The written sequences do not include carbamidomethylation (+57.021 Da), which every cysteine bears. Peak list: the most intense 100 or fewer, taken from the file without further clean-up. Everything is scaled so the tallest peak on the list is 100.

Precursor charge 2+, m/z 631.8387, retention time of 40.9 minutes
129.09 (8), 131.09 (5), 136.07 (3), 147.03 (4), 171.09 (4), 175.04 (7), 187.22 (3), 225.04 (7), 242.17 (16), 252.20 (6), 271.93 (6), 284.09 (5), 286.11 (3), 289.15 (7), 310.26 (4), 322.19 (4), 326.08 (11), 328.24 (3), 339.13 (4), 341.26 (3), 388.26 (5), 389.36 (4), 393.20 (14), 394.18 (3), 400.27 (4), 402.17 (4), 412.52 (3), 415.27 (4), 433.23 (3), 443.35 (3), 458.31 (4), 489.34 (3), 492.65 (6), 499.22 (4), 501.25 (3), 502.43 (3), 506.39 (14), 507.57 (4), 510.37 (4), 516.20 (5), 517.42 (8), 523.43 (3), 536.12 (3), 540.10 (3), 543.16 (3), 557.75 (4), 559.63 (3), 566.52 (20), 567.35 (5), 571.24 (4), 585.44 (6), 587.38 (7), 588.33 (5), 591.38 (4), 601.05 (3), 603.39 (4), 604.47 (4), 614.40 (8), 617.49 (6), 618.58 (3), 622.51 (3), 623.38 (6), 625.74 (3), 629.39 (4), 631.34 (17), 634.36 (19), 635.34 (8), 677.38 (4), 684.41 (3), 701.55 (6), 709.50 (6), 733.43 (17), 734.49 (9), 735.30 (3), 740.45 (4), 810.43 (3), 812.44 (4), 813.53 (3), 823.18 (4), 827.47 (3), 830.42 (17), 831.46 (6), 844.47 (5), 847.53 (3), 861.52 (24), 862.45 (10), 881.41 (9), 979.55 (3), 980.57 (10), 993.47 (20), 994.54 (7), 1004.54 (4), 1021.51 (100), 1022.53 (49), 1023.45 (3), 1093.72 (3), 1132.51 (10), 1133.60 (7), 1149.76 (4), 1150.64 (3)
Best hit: IQCQVQIAFR (99%)
Mods: only the fixed ones
Calculated mass: 1261.6601 Da
Share of listed intensity explained: 46%
Bond coverage: 8 of 9
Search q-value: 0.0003
Measured neutral mass: 1261.663 Da
What each peak is: 175.04 [y1] | 322.19 [y2] | 393.20 [y3] | 506.39 [y4] | 634.36 [y5] | 733.43 [y6] | 861.52 [y7] | 1021.51 [y8] | 242.17 [b2] | 402.17 [b3] | 629.39 [b5] | 844.47 [y7-NH3] | 1004.54 [y8-NH3] | 1132.51 [y9-NH3] | 225.04 [b2-NH3] | 394.18 [y3 M+1] | 507.57 [y4 M+1] | 635.34 [y5 M+1] | 734.49 [y6 M+1] | 862.45 [y7 M+1] | 1022.53 [y8 M+1] | 1133.60 [y9-NH3 M+1]

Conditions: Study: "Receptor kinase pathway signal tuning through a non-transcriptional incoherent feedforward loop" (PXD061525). Sample origin: Arabidopsis thaliana. The study asks how CLE45 peptide signalling through the receptor kinase BAM3 regulates its downstream effector MAKR5 in Arabidopsis vascular development. MAKR5-GFP was immunoprecipitated from wild-type or bam3-2 backgrounds after mock or CLE45 treatment in three experiments (roots, seedlings, VISUAL-assay cotyledons). Interactors and MAKR5 phosphorylation were analysed by LC-MS/MS. Experimental condition: treatment: CLE45 peptide; material: roots; dose: 20 nM; time: 3 h treatment; extract: anti-GFP immunoprecipitate, gel lane 15-250 kDa. The protease here was trypsin. Spectra from Orbitrap Fusion. MS2 resolution: low (0.5 m/z tolerance).